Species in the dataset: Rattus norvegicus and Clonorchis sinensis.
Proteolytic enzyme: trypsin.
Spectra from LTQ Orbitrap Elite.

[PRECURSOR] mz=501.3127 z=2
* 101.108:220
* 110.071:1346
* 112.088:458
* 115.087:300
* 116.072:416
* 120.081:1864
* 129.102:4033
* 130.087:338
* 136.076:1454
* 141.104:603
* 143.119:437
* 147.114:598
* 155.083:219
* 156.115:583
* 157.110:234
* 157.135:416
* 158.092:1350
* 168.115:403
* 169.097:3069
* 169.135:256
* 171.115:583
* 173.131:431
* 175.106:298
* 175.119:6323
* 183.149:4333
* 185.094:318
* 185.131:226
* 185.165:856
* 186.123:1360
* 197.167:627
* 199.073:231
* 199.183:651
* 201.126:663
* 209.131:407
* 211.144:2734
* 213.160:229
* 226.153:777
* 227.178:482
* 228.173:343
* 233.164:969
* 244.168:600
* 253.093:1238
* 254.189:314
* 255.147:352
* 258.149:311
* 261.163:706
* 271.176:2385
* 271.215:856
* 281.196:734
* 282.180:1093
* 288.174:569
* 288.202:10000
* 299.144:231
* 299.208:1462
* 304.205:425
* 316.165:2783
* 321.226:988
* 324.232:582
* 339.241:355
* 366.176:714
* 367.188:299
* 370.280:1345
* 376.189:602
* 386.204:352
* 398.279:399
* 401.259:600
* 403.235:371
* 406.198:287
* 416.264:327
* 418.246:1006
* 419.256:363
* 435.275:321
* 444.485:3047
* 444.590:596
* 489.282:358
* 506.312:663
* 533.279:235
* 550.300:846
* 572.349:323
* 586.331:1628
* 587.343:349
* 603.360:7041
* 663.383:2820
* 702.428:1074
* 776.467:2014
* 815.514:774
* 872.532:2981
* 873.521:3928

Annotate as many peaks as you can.
y1 (175.119) | y2 (288.202) | y3 (403.235) | y4 (550.300) | y5 (663.383) | y6 (776.467) | y7 (873.521) | b2 (226.153) | b3 (339.241) | y1-H2O (157.110) | y1-NH3 (158.092) | y2-NH3 (271.176) | y3-NH3 (386.204) | y4-NH3 (533.279) | b2-NH3 (209.131) | b3-H2O (321.226) | a1 (101.108) | internal IFD (376.189) | R-NH3 immonium (112.088) | F immonium (120.081)

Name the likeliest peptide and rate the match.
{"KPIIFDIR": "99%"}

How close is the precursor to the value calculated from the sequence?
The error is +3.9 ppm relative to the theoretical m/z of 501.3108.

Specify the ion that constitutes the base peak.
At m/z 288.202 the ion is y2, which denotes the last 2 residues (IR), charge 1+.